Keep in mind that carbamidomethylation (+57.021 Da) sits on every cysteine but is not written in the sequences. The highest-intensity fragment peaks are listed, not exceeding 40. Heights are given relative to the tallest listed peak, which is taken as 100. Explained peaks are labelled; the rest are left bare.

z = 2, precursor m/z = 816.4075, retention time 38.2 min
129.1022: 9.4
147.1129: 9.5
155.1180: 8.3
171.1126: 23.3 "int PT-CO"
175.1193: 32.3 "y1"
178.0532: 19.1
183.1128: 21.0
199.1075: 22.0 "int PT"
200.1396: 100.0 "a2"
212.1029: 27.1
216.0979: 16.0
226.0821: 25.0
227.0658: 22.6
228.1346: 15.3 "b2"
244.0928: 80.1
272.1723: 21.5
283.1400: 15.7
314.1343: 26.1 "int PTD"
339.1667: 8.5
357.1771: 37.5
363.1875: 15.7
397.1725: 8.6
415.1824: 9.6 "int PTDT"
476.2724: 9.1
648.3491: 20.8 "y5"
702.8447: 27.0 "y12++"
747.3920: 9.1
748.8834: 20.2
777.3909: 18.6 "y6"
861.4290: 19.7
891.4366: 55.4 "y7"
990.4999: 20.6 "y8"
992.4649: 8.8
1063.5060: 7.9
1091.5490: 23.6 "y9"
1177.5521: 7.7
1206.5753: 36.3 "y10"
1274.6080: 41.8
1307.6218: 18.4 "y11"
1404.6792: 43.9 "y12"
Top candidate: NLPTDTVNECLTVR (confident)
Calculated mass: 1630.7985 Da
Precursor mass error: +1.2 ppm
Explained intensity: 51%
Bonds covered: 9 of 13
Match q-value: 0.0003
Precursor neutral mass: 1630.800 Da
Probable co-eluting peptide: QDLPNAMNAAEITDK, 2+, precursor 815.89. Ions: y1 147.1129, b2 244.0928, b3 357.1771, y3 363.1875, y4 476.2724, y7 747.3920, y8 861.4290, y9 992.4649, y10 1063.5060, y11 1177.5521, y12 1274.6080

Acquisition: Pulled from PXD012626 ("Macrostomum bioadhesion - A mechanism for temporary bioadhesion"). This one is from Macrostomum lignano. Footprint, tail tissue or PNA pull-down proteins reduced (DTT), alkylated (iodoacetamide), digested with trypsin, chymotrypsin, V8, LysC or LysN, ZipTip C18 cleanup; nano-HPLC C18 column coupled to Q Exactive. Experimental condition: strain: DV1; material: tail tissue; extract: deglycosylated. Digestion of the proteins employed trypsin. MS2 spectra: HCD, acquired on Q Exactive.